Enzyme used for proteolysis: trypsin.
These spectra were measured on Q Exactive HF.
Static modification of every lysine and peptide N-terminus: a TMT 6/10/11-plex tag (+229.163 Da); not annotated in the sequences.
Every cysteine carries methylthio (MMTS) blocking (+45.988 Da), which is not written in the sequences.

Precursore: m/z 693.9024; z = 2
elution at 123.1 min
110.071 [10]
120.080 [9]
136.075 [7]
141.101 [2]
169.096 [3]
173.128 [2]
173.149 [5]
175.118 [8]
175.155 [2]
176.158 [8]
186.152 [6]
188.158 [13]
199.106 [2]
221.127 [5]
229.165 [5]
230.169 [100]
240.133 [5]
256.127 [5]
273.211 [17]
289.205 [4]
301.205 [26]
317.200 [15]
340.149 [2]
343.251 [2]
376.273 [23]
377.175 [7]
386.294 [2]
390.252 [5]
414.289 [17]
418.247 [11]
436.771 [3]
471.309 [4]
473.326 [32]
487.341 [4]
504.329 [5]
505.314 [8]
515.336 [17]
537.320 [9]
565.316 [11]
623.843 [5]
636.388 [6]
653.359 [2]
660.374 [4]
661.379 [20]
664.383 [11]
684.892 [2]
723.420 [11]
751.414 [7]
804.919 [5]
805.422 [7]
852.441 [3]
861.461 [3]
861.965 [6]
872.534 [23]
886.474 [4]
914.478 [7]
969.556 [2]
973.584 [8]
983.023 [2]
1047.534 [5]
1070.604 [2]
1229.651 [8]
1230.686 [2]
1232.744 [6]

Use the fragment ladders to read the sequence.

The precursor at m/z 693.9024, charge 2+, has a neutral mass of 1385.790 Da.

Series: y; read from: C-terminus; start: water plus a proton (19.018):
y1 376.273: +357.255 = K(+229.16)
y2 473.326: +97.053 = P
y3 636.388: +163.062 = Y
y4 723.420: +87.032 = S
y6 969.556: +246.136 = a gap that may be F + V (this step gives no order)
y7 1070.604: +101.048 = T
From the final y ion to the whole peptide (MH+): 316.19 = S with the terminal +229.16

Stepping through the b ions from the N-terminus, beginning from a proton (1.007):
b1 317.200: +316.193 = S with the terminal +229.16
b2 418.247: +101.047 = T
b3 565.316: +147.069 = F
b4 664.383: +99.067 = V
b5 751.414: +87.031 = S
b6 914.478: +163.064 = Y
Between the last b ion and the whole peptide (MH+ - H2O): 454.31 = a gap that may be K(+229.16) + P (this step gives no order)

For the matched peptide, STFVSYPK, the calculated mass is 1385.796 Da.

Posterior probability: 0.99
Fragment annotation: 376.273 -> y1 +K, 473.326 -> y2 +P, 636.388 -> y3 +Y, 723.420 -> y4 +S, 969.556 -> y6 +FV, 1070.604 -> y7 +T, 317.200 -> b1 +S, 418.247 -> b2 +T, 565.316 -> b3 +F, 664.383 -> b4 +V, 751.414 -> b5 +S, 914.478 -> b6 +Y, 289.205 -> a1, 390.252 -> a2, 537.320 -> a3, 684.892 -> precursor-H2O(2+), 120.080 -> F immonium, 136.075 -> Y immonium, 230.169 -> whole tag